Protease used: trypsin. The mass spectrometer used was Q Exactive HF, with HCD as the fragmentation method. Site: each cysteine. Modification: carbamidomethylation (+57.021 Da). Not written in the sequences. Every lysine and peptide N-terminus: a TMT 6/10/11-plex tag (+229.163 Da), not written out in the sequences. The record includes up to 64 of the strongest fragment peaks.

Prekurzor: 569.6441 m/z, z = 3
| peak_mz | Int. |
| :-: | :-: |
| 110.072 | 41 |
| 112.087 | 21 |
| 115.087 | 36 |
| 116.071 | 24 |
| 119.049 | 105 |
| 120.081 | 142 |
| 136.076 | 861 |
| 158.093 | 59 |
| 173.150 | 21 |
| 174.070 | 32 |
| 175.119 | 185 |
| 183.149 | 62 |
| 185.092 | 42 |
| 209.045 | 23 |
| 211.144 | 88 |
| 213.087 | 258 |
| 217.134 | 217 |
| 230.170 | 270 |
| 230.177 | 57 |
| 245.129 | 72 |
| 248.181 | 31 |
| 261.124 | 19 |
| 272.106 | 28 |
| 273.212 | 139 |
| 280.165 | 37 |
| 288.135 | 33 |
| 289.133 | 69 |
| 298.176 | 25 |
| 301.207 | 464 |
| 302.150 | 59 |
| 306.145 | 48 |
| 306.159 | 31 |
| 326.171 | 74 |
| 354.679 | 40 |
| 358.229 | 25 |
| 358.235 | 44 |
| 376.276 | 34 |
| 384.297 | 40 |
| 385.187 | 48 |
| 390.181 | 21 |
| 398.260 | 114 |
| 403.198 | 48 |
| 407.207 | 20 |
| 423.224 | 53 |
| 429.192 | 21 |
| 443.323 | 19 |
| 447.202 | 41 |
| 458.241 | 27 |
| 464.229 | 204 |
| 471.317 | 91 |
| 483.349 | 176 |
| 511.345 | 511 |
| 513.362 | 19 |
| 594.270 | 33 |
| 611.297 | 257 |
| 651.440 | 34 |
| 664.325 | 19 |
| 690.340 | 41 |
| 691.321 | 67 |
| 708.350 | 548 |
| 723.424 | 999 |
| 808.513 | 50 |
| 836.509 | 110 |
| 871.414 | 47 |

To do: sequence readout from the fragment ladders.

The precursor has m/z 569.6441 and charge 3+, which gives a neutral mass of 1705.910 Da.

y series, read from the C-terminus, beginning at water plus a proton (19.018):
y1 175.119: +156.101 = R
y2 306.159: +131.040 = M
y3 407.207: +101.048 = T
y4 464.229: +57.022 = G
y5 611.297: +147.068 = F
y6 708.350: +97.053 = P
y7 871.414: +163.064 = Y
From: last y ion; to: whole peptide (MH+); difference: 835.50 = a gap, left open

b series from the N-terminal end, starting value H+ (1.007):
b1 301.207: +300.200 = A with the terminal +229.16
b2 398.260: +97.053 = P
b3 511.345: +113.085 = L/I
b5 723.424: +212.079 = a mass that would fit D + P
b6 836.509: +113.085 = L/I

So far the sequence reads APL<212.079>LYPFGTMR, with masses in place of the unread parts. L = Leu or Ile.

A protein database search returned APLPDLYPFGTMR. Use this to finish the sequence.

PD weighs 212.080, for the gap of 212.079.
Peptide mass: 1705.906 Da (calculated).

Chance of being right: 0.99
Ion assignments:
175.119,y1+
306.159,y2+
407.207,y3+
464.229,y4+
611.297,y5+
708.350,y6+
354.679,y6++
871.414,y7+
301.207,b1+
398.260,b2+
511.345,b3+
723.424,b5+
836.509,b6+
158.093,y1-NH3+
289.133,y2-NH3+
390.181,y3-NH3+
447.202,y4-NH3+
594.270,y5-NH3+
690.340,y6-H2O+
691.321,y6-NH3+
273.212,a1+
483.349,a3+
808.513,a6+
183.149,internal PL-CO
185.092,internal PD-CO
211.144,internal PL
213.087,internal PD
217.134,internal PF-CO
245.129,internal PF
261.124,internal YP
288.135,internal FGT-H2O
302.150,internal PFG
306.145,internal FGT
326.171,internal LPD
403.198,internal PFGT
423.224,internal PLPD
112.087,imm. R-NH3
120.081,imm. F
136.076,imm. Y
230.170,intact tag